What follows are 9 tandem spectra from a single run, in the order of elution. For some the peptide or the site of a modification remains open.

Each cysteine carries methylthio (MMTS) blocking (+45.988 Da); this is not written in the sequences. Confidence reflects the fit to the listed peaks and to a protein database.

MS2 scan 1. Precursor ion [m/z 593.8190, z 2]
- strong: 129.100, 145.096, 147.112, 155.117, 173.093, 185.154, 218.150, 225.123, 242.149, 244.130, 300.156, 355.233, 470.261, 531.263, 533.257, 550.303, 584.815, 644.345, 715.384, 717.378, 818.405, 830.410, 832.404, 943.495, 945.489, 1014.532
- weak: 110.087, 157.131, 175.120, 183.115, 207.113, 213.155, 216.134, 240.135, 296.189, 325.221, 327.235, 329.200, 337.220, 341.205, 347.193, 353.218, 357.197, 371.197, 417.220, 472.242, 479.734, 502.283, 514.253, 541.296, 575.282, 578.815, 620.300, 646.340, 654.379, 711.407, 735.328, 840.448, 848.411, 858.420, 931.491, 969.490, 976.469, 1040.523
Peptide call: [Delta:H(2)C(2)]-SKIDALGEEAK (70%)
Identified fragments:
m/z 147.112: y1
m/z 218.150: y2
m/z 347.193: y3
m/z 533.257: y5
m/z 646.340: y6
m/z 717.378: y7
m/z 832.404: y8
m/z 945.489: y9
m/z 242.149: b2
m/z 355.233: b3
m/z 470.261: b4
m/z 541.296: b5
m/z 654.379: b6
m/z 711.407: b7
m/z 840.448: b8
m/z 969.490: b9
m/z 1040.523: b10
m/z 225.123: b2-NH3
m/z 337.220: b3-H2O
m/z 327.235: a3
m/z 584.815: prec-H2O 2+
m/z 300.156: int. IDA

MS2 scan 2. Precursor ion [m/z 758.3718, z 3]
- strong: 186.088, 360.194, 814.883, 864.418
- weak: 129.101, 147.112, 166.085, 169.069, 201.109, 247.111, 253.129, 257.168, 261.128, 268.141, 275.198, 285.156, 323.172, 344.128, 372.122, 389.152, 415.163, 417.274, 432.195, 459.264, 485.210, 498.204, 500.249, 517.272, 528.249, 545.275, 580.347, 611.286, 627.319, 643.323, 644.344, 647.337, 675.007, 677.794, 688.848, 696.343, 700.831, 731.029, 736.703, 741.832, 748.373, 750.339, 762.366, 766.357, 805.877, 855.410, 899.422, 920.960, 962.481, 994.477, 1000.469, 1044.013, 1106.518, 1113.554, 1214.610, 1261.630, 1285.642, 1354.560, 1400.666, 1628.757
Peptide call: ANVM[Oxidation]LVPMDATITHDDDAAKK with an M+1 precursor (99%)
Identified fragments:
m/z 147.112: y1
m/z 647.337: y6
m/z 762.366: y7
m/z 899.422: y8
m/z 1000.469: y9
m/z 1113.554: y10
m/z 1214.610: y11
m/z 1285.642: y12
m/z 643.323: y12 2+
m/z 1400.666: y13
m/z 700.831: y13 2+
m/z 766.357: y14 2+
m/z 1628.757: y15
m/z 814.883: y15 2+
m/z 864.418: y16 2+
m/z 920.960: y17 2+
m/z 994.477: y18 2+
m/z 1044.013: y19 2+
m/z 696.343: y19 3+
m/z 186.088: b2
m/z 285.156: b3
m/z 432.195: b4
m/z 545.275: b5
m/z 644.344: b6
m/z 129.101: y1-H2O
m/z 805.877: y15-H2O 2+
m/z 962.481: y18-CH4SO 2+
m/z 415.163: b4-NH3
m/z 528.249: b5-NH3
m/z 580.347: b6-CH4SO
m/z 627.319: b6-NH3
m/z 855.410: b8-NH3
m/z 736.703: prec-CH4SO 3+
m/z 247.111: int. VM[Oxidation]
m/z 261.128: int. M[Oxidation]L
m/z 344.128: int. PMD
m/z 360.194: int. VM[Oxidation]L
m/z 459.264: int. VM[Oxidation]LV

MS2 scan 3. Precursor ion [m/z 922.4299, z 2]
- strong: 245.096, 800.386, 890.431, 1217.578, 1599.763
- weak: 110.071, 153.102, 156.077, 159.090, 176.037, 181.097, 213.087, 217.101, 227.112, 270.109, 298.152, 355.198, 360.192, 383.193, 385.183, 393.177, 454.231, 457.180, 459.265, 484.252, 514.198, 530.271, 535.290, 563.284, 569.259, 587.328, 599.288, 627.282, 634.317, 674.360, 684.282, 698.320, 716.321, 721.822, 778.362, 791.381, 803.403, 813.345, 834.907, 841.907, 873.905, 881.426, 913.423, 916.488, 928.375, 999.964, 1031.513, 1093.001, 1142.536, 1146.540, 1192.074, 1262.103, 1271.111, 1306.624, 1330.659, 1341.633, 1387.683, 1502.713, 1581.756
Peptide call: PM[Oxidation]PDGLADDIESGAVNAR (95%)
Identified fragments:
m/z 459.265: y4
m/z 587.328: y6
m/z 674.360: y7
m/z 803.403: y8
m/z 916.488: y9
m/z 1031.513: y10
m/z 1146.540: y11
m/z 1217.578: y12
m/z 1330.659: y13
m/z 1387.683: y14
m/z 1502.713: y15
m/z 1599.763: y16
m/z 800.386: y16 2+
m/z 873.905: y17 2+
m/z 245.096: b2
m/z 457.180: b4
m/z 514.198: b5
m/z 627.282: b6
m/z 698.320: b7
m/z 813.345: b8
m/z 928.375: b9
m/z 1581.756: y16-H2O
m/z 791.381: y16-H2O 2+
m/z 841.907: y17-CH4SO 2+
m/z 181.097: b2-CH4SO
m/z 393.177: b4-CH4SO
m/z 563.284: b6-CH4SO
m/z 634.317: b7-CH4SO
m/z 217.101: a2
m/z 599.288: a6
m/z 890.431: prec-CH4SO 2+
m/z 913.423: prec-H2O 2+
m/z 213.087: int. PD
m/z 270.109: int. PDG
m/z 383.193: int. PDGL
m/z 454.231: int. PDGLA
m/z 569.259: int. PDGLAD

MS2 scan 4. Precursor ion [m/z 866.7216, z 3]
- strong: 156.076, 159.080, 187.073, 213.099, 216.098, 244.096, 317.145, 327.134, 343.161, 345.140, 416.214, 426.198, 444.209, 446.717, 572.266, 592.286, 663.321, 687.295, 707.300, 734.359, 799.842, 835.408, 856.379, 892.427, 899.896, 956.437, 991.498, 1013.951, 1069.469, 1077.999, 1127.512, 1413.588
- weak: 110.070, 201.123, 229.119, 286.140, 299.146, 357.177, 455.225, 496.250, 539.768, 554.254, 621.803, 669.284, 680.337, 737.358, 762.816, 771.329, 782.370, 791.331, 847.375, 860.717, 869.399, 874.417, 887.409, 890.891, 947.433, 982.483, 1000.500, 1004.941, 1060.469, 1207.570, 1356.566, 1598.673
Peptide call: TGGEVQDLSLGQGCESVGTAAHELGH (99%)
Identified fragments:
m/z 156.076: y1
m/z 213.099: y2
m/z 455.225: y4
m/z 592.286: y5
m/z 663.321: y6
m/z 734.359: y7
m/z 835.408: y8
m/z 892.427: y9
m/z 446.717: y9 2+
m/z 991.498: y10
m/z 496.250: y10 2+
m/z 539.768: y11 2+
m/z 1207.570: y12
m/z 1356.566: y13
m/z 1413.588: y14
m/z 707.300: y14 2+
m/z 771.329: y15 2+
m/z 1598.673: y16
m/z 799.842: y16 2+
m/z 856.379: y17 2+
m/z 899.896: y18 2+
m/z 956.437: y19 2+
m/z 1013.951: y20 2+
m/z 1127.512: y22 2+
m/z 216.098: b3
m/z 345.140: b4
m/z 444.209: b5
m/z 572.266: b6
m/z 687.295: b7
m/z 887.409: b9
m/z 1000.500: b10
m/z 874.417: y9-H2O
m/z 762.816: y15-NH3 2+
m/z 791.331: y16-NH3 2+
m/z 847.375: y17-H2O 2+
m/z 890.891: y18-H2O 2+
m/z 947.433: y19-H2O 2+
m/z 1004.941: y20-H2O 2+
m/z 1069.469: y21-NH3 2+
m/z 327.134: b4-H2O
m/z 426.198: b5-H2O
m/z 554.254: b6-H2O
m/z 669.284: b7-H2O
m/z 782.370: b8-H2O
m/z 869.399: b9-H2O
m/z 982.483: b10-H2O
m/z 317.145: a4
m/z 416.214: a5
m/z 860.717: prec-H2O 3+
m/z 187.073: int. GE
m/z 201.123: int. LS
m/z 229.119: int. EV
m/z 286.140: int. GEV
m/z 343.161: int. VQD
m/z 357.177: int. EVQ
m/z 110.070: Imm-H

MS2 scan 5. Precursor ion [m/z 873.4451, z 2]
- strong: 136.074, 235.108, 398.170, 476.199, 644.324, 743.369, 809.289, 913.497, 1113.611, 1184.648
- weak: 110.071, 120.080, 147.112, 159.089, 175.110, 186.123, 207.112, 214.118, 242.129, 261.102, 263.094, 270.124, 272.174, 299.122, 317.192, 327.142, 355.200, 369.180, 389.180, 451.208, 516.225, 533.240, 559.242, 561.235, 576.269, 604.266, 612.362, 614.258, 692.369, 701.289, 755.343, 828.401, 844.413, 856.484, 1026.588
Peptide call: SFYYASIGLVPGDVEK with an M+1 precursor (99%)
Identified fragments:
m/z 147.112: y1
m/z 644.324: y6
m/z 856.484: y8
m/z 913.497: y9
m/z 1026.588: y10
m/z 1113.611: y11
m/z 1184.648: y12
m/z 235.108: b2
m/z 398.170: b3
m/z 561.235: b4
m/z 614.258: b5-H2O
m/z 701.289: b6-H2O
m/z 207.112: a2
m/z 533.240: a4
m/z 120.080: Imm-F
m/z 136.074: Imm-Y

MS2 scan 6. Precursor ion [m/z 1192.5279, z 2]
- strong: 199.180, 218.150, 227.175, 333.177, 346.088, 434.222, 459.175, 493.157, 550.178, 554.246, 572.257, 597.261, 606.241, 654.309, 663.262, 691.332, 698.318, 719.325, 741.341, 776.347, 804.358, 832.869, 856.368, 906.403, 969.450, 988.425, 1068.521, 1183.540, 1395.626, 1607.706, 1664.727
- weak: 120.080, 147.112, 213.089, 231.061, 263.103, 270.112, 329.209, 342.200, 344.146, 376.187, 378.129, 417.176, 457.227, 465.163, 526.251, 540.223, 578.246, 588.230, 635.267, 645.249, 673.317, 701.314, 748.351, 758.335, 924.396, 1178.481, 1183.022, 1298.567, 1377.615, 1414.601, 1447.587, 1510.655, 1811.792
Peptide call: LIDDDFGPDPDDVLDSGYTDAK with an M+1 precursor (99%)
Identified fragments:
m/z 147.112: y1
m/z 218.150: y2
m/z 333.177: y3
m/z 434.222: y4
m/z 654.309: y6
m/z 741.341: y7
m/z 856.368: y8
m/z 969.450: y9
m/z 1068.521: y10
m/z 1183.540: y11
m/z 1298.567: y12
m/z 1395.626: y13
m/z 698.318: y13 2+
m/z 1510.655: y14
m/z 1607.706: y15
m/z 804.358: y15 2+
m/z 1664.727: y16
m/z 832.869: y16 2+
m/z 1811.792: y17
m/z 906.403: y17 2+
m/z 227.175: b2
m/z 342.200: b3
m/z 457.227: b4
m/z 572.257: b5
m/z 719.325: b6
m/z 776.347: b7
m/z 988.425: b9
m/z 1414.601: b13
m/z 1377.615: y13-H2O
m/z 554.246: b5-H2O
m/z 701.314: b6-H2O
m/z 758.335: b7-H2O
m/z 199.180: a2
m/z 691.332: a6
m/z 748.351: a7
m/z 1183.022: prec-H2O 2+
m/z 213.089: int. PD
m/z 231.061: int. DD
m/z 263.103: int. DF
m/z 344.146: int. IDD
m/z 346.088: int. DDD
m/z 378.129: int. DDF
m/z 417.176: int. DFGP
m/z 459.175: int. IDDD
m/z 493.157: int. DDDF
m/z 120.080: Imm-F

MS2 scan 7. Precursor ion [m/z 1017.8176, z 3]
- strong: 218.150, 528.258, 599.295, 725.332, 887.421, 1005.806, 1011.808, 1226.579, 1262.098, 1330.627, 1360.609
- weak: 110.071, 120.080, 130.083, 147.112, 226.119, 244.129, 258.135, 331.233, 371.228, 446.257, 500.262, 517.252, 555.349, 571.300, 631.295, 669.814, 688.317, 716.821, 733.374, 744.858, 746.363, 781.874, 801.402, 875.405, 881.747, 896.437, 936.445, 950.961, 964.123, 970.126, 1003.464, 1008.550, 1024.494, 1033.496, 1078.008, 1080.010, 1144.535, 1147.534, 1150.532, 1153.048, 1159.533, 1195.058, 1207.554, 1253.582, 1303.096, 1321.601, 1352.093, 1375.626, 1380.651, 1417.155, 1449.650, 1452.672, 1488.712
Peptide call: AATFHAFEQFGNQLLNNNHYASEDIAK with an M+1 precursor (99%)
Identified fragments:
m/z 147.112: y1
m/z 218.150: y2
m/z 331.233: y3
m/z 446.257: y4
m/z 733.374: y7
m/z 896.437: y8
m/z 1033.496: y9
m/z 517.252: y9 2+
m/z 1147.534: y10
m/z 631.295: y11 2+
m/z 1375.626: y12
m/z 688.317: y12 2+
m/z 1488.712: y13
m/z 744.858: y13 2+
m/z 801.402: y14 2+
m/z 950.961: y17 2+
m/z 1024.494: y18 2+
m/z 1153.048: y20 2+
m/z 1226.579: y21 2+
m/z 1262.098: y22 2+
m/z 1330.627: y23 2+
m/z 936.445: y24 3+
m/z 970.126: y25 3+
m/z 244.129: b3
m/z 528.258: b5
m/z 599.295: b6
m/z 746.363: b7
m/z 875.405: b8
m/z 1003.464: b9
m/z 1150.532: b10
m/z 1207.554: b11
m/z 1321.601: b12
m/z 1449.650: b13
m/z 725.332: b13 2+
m/z 781.874: b14 2+
m/z 1078.008: b19 2+
m/z 1159.533: b20 2+
m/z 1195.058: b21 2+
m/z 1303.096: b23 2+
m/z 1360.609: b24 2+
m/z 1417.155: b25 2+
m/z 1452.672: b26 2+
m/z 1080.010: y19-NH3 2+
m/z 1144.535: y20-NH3 2+
m/z 1253.582: y22-NH3 2+
m/z 226.119: b3-H2O
m/z 716.821: b13-NH3 2+
m/z 1352.093: b24-NH3 2+
m/z 500.262: a5
m/z 571.300: a6
m/z 1011.808: prec-NH3 3+
m/z 110.071: Imm-H
m/z 120.080: Imm-F

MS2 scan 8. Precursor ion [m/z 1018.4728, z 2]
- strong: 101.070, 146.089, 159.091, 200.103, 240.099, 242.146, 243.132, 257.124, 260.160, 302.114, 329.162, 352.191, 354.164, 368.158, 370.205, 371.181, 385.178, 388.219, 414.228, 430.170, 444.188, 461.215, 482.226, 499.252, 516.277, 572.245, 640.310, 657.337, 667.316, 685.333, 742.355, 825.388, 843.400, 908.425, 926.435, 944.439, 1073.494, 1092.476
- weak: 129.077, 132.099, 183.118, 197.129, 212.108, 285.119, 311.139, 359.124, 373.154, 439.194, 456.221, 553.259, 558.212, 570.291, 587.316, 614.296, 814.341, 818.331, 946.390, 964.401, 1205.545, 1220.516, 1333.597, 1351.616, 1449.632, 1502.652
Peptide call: AAWDQLGTTFNDEAQQQL (99%)
Identified fragments:
m/z 260.160: y2
m/z 388.219: y3
m/z 516.277: y4
m/z 587.316: y5
m/z 1351.616: y12
m/z 329.162: b3
m/z 444.188: b4
m/z 572.245: b5
m/z 685.333: b6
m/z 742.355: b7
m/z 843.400: b8
m/z 944.439: b9
m/z 1205.545: b11
m/z 1449.632: b13
m/z 243.132: y2-NH3
m/z 499.252: y4-NH3
m/z 570.291: y5-NH3
m/z 1333.597: y12-H2O
m/z 667.316: b6-H2O
m/z 825.388: b8-H2O
m/z 926.435: b9-H2O
m/z 1073.494: b10-H2O
m/z 1502.652: b14-H2O
m/z 657.337: a6
m/z 200.103: int. AQ
m/z 257.124: int. QQ
m/z 302.114: int. WD
m/z 430.170: int. WDQ
m/z 456.221: int. AQQQ
m/z 101.070: Imm-Q
m/z 159.091: Imm-W

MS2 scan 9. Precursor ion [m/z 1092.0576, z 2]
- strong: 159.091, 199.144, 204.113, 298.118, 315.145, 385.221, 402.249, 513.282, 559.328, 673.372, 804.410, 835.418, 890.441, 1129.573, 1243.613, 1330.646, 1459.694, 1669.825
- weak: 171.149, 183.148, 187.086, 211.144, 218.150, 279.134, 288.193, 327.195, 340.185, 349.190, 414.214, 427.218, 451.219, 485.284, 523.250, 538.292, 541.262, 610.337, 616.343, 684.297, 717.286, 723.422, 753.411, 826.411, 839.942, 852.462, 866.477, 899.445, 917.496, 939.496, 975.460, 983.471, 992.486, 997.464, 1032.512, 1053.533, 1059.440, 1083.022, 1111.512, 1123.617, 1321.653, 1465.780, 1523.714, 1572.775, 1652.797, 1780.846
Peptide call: VVWQPLESNPDIMNPLMAK with an M+1 precursor (99%)
Identified fragments:
m/z 218.150: y2
m/z 349.190: y3
m/z 559.328: y5
m/z 673.372: y6
m/z 804.410: y7
m/z 917.496: y8
m/z 1032.512: y9
m/z 1129.573: y10
m/z 1243.613: y11
m/z 1330.646: y12
m/z 1459.694: y13
m/z 1572.775: y14
m/z 1669.825: y15
m/z 835.418: y15 2+
m/z 899.445: y16 2+
m/z 992.486: y17 2+
m/z 199.144: b2
m/z 385.221: b3
m/z 513.282: b4
m/z 610.337: b5
m/z 723.422: b6
m/z 852.462: b7
m/z 939.496: b8
m/z 1053.533: b9
m/z 1652.797: y15-NH3
m/z 826.411: y15-H2O 2+
m/z 1780.846: y16-NH3
m/z 890.441: y16-H2O 2+
m/z 983.471: y17-H2O 2+
m/z 171.149: a2
m/z 485.284: a4
m/z 183.148: int. PL-CO
m/z 211.144: int. PL
m/z 315.145: int. WQ
m/z 340.185: int. PLE
m/z 414.214: int. VWQ
m/z 427.218: int. PLES
m/z 541.262: int. PLESN
m/z 159.091: Imm-W

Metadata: The biological source of the sample is Heligmosomoides polygyrus bakeri. L4 larvae collected 6 days post infection, cultured in vitro by sex; excretory-secretory proteins trypsin digested; LC-MS/MS on LTQ Orbitrap Elite (HCD); Mascot search against NCBInr Nematoda. Conditions of this sample: material: excretory-secretory products; time: L4 stage (6 days post infection). The digest was prepared with trypsin. Acquisition instrument: LTQ Orbitrap Elite.